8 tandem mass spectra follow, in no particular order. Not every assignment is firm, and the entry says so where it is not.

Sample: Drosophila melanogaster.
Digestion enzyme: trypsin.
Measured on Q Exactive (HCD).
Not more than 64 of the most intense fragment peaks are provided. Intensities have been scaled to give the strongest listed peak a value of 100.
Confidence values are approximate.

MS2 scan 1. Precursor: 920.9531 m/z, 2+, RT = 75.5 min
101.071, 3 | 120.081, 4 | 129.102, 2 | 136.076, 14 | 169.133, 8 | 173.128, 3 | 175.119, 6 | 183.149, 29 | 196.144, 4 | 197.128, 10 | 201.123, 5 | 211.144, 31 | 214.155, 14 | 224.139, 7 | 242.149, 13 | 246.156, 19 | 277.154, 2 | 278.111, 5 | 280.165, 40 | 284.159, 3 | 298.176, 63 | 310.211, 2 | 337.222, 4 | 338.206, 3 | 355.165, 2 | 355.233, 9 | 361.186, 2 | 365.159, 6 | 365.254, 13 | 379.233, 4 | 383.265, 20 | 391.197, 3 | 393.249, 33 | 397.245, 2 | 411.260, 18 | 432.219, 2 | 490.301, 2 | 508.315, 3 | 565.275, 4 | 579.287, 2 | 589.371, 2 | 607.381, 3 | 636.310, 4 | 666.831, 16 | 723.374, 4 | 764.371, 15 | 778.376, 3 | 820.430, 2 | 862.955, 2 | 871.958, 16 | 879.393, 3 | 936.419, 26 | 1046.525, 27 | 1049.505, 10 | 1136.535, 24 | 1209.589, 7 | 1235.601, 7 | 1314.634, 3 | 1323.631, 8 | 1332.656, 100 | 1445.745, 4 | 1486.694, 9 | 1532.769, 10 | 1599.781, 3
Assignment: no peptide assigned

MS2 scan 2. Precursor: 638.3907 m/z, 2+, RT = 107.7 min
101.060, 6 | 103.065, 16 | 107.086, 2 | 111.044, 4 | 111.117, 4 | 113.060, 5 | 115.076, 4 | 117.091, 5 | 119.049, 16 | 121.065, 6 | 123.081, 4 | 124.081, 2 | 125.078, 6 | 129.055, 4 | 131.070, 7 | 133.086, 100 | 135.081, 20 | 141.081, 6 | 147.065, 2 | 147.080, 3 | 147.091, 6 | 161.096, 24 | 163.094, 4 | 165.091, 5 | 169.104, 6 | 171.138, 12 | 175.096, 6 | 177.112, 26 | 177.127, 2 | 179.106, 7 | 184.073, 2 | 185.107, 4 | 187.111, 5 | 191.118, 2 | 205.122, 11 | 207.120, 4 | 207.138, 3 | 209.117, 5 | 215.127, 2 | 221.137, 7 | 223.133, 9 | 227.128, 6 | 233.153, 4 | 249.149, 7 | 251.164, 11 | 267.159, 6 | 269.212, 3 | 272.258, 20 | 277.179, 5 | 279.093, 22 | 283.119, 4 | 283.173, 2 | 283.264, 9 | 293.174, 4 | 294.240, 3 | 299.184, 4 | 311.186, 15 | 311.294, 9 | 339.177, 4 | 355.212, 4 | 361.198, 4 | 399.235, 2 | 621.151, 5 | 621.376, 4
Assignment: no confident match

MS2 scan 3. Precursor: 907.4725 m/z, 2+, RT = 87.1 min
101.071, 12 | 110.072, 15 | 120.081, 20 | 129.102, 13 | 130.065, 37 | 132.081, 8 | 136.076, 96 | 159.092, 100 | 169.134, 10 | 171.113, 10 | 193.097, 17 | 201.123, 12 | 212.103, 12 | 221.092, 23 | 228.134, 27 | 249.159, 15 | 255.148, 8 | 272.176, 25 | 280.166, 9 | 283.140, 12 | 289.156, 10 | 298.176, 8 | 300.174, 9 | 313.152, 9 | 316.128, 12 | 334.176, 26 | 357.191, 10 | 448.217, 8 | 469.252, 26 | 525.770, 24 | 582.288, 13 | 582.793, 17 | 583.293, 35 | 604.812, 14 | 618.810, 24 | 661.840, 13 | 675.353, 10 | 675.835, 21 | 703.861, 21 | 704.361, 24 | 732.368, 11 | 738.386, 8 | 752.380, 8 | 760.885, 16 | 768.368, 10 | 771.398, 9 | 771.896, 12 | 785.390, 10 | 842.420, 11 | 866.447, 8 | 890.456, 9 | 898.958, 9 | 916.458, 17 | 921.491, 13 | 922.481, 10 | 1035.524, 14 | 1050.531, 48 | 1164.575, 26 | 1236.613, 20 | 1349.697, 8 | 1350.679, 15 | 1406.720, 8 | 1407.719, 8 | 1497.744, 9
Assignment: unknown

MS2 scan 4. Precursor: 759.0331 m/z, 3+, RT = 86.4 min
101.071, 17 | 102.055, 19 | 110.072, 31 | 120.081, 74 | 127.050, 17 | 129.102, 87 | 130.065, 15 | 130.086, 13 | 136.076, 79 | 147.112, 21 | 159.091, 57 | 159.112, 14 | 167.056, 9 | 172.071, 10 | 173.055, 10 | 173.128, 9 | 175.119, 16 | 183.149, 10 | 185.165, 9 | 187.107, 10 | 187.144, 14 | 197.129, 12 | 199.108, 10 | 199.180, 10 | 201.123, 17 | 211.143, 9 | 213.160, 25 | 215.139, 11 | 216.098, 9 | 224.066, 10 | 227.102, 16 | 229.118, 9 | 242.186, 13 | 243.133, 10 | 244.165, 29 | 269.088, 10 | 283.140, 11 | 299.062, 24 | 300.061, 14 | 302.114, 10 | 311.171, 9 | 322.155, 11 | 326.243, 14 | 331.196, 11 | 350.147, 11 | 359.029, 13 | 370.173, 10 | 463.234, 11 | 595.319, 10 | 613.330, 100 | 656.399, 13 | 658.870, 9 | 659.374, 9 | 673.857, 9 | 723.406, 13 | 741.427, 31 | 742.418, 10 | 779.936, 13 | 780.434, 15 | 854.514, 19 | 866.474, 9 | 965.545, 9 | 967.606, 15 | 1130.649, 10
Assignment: unidentified

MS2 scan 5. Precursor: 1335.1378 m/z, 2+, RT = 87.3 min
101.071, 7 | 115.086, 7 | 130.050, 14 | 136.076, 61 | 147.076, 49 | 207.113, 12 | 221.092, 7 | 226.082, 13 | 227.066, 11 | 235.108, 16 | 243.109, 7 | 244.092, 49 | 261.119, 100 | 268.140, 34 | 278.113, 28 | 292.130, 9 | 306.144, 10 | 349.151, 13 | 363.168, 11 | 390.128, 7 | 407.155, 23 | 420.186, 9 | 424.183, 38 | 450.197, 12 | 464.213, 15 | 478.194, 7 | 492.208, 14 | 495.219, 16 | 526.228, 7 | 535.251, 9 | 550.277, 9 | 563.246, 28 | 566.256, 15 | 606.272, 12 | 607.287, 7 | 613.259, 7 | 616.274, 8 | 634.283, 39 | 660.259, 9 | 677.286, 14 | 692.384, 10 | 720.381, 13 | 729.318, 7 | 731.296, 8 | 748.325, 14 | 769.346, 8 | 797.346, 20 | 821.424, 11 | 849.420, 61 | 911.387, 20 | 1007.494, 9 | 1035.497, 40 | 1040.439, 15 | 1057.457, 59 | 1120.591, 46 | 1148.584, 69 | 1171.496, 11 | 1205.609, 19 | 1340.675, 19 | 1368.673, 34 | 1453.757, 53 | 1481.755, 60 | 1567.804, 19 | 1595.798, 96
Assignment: (-17.03)-QRPGQGLEWIGGINPSNGGTNYNEK [65%]; else anything else [35%]
Assignments:
101.07  imm Q
136.08  imm Y
243.11  internal GQG
268.14  b2
407.16  internal YNE
535.25  y4-H2O
550.28  b5
607.29  b6
692.38  a7
720.38  b7
821.42  a8
849.42  b8
1035.50  b9
1120.59  a10
1148.58  b10
1205.61  b11

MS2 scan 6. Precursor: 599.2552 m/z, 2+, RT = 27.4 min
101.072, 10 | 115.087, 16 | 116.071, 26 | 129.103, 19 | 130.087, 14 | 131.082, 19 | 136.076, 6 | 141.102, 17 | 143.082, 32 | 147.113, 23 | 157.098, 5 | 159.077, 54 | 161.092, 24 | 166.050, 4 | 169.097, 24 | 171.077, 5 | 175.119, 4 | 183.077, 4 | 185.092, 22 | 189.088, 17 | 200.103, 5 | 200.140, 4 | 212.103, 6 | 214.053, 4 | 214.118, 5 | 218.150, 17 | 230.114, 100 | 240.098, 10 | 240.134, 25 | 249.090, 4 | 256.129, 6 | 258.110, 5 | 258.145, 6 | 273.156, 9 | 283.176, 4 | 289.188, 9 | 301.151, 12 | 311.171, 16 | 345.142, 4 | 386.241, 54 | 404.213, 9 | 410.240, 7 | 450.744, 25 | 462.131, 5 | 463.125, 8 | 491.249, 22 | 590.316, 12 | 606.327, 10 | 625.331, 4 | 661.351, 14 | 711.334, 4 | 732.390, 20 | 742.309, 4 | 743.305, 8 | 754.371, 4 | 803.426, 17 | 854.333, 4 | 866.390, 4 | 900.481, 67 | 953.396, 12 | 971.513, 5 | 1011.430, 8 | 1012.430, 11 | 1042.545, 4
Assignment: not identified

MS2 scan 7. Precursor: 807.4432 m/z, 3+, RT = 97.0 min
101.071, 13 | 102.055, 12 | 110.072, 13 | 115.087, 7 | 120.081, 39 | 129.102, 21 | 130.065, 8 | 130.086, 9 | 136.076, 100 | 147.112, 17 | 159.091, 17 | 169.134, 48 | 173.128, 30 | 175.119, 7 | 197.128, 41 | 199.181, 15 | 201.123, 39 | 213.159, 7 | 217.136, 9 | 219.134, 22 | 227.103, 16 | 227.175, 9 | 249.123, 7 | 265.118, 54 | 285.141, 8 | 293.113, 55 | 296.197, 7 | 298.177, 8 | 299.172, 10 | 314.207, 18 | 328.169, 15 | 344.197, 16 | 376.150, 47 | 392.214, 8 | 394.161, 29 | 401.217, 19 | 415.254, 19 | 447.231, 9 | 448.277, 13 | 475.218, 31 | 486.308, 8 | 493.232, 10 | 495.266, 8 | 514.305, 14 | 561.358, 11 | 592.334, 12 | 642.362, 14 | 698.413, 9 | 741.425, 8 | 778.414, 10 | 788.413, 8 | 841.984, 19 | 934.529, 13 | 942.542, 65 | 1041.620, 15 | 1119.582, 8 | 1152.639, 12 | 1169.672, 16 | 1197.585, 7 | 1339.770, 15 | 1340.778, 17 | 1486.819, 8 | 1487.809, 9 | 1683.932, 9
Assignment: no confident match

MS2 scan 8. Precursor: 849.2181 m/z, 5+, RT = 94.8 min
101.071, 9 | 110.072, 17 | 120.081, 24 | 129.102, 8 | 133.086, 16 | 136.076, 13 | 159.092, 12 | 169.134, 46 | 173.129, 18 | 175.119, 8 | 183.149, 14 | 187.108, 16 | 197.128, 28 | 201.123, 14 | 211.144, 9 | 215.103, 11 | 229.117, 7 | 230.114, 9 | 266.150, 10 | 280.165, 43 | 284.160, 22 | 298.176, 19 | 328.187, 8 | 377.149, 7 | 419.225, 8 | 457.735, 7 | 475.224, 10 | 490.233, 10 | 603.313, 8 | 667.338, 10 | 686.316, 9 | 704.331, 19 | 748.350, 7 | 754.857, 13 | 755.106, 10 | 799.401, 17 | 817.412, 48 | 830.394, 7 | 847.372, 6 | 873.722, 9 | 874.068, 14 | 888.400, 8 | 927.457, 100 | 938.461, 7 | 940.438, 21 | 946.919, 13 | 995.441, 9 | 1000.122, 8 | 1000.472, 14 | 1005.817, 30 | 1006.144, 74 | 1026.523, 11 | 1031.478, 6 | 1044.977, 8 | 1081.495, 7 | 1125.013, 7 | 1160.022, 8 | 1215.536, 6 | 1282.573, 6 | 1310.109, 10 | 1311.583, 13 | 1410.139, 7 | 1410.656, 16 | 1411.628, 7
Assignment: unidentified